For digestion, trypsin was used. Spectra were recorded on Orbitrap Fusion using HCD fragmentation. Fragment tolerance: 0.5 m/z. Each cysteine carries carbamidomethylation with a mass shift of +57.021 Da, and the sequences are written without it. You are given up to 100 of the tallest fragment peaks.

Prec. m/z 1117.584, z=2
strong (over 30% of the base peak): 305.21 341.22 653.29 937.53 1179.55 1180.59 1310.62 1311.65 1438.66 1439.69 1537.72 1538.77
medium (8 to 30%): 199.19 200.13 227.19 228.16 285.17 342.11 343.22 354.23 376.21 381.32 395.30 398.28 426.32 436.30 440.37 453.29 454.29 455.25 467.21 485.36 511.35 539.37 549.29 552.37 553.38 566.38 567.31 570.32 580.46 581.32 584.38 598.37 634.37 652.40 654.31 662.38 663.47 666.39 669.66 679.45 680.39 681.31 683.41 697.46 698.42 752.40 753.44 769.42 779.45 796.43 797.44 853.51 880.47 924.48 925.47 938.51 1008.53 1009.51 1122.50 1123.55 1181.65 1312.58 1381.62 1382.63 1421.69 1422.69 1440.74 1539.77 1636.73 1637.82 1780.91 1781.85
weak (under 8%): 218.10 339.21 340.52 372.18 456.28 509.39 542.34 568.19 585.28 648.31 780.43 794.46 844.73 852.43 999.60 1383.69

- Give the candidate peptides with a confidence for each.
  IINIGSVVGAM[Oxidation]GNAGQVNYAAAK
P(correct): 99%
Other contenders: none

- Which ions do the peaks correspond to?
  199.19 is a2, 200.13 is y2-H2O, 218.10 is y2, 227.19 is b2, 341.22 is b3, 426.32 is a4, 436.30 is b4-H2O, 454.29 is b4, 455.25 is b4 iso1, 511.35 is b5, 570.32 is a6, 598.37 is b6, 679.45 is b7-H2O, 697.46 is b7, 769.42 is y16²⁺, 779.45 is b8-NH3, 780.43 is b8-NH3 iso1, 796.43 is b8, 797.44 is b8 iso1, 853.51 is b9, 924.48 is b10, 1310.62 is y13, 1311.65 is y13 iso1, 1381.62 is y14, 1382.63 is y14 iso1, 1438.66 is y15, 1537.72 is y16, 1538.77 is y16 iso1, 1636.73 is y17, 1637.82 is y17 iso1, 1780.91 is y19, 1781.85 is y19 iso1